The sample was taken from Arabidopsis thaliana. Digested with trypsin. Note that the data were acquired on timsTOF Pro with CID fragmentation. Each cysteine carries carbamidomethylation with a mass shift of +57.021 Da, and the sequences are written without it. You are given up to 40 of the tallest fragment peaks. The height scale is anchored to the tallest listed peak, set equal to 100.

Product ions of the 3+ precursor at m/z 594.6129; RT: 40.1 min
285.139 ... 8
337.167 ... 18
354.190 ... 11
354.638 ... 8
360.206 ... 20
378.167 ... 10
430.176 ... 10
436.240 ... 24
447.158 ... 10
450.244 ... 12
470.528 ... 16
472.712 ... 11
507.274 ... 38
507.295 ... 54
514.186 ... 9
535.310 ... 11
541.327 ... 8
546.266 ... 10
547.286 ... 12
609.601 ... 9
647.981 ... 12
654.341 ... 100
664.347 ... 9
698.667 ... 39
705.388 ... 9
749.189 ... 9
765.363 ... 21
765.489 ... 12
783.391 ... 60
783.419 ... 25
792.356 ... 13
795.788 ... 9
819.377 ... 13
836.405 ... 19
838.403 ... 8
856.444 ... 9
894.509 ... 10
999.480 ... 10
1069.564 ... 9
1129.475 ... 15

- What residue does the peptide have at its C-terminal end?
  Arginine, symbol R.

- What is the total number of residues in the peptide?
  A total of 15 residues.

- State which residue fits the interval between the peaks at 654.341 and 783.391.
  Here the gap is 129.050, a match for glutamate (E) with its residue mass of 129.043.

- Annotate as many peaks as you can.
  360.21 y3, 507.27 y4, 654.34 y5, 783.39 y6, 337.17 b3, 436.24 b4, 535.31 b5, 664.35 b6, 836.41 b8, 999.48 b9, 765.36 y6-H2O, 819.38 b8-NH3

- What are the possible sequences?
  1. AHQVVEDGYEFFANR - high

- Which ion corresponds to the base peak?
  m/z 654.341 is identified as y5, representing the last 5 residues (FFANR), charge 1+.